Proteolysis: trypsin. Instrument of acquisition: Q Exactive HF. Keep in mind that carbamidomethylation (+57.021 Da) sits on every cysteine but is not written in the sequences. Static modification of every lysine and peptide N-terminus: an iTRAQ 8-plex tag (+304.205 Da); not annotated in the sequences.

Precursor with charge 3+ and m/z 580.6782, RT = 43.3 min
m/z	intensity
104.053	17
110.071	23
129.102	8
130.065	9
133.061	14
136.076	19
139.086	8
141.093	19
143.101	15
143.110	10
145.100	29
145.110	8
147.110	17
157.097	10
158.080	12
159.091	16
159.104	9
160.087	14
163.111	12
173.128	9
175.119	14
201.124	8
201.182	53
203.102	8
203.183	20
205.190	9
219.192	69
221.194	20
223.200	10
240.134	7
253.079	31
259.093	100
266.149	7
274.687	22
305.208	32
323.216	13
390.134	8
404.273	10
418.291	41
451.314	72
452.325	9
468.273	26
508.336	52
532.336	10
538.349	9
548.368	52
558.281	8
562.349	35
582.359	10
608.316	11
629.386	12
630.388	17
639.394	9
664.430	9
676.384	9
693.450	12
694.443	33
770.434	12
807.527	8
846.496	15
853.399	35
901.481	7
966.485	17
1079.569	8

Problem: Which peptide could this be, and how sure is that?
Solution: SSEMNILIPK - 0.99

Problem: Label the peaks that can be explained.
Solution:
imm M 104.053
y2(2+) 274.687
y1 451.314
y2 548.368
b3 608.316
b5 853.399
b6 966.485
b7 1079.569

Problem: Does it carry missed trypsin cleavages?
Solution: None.

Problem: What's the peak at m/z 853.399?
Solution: The annotation at m/z 853.399 is b5, which stands for the first 5 residues (SSEMN), charge 1+.

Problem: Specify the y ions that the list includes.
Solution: y1 and y2.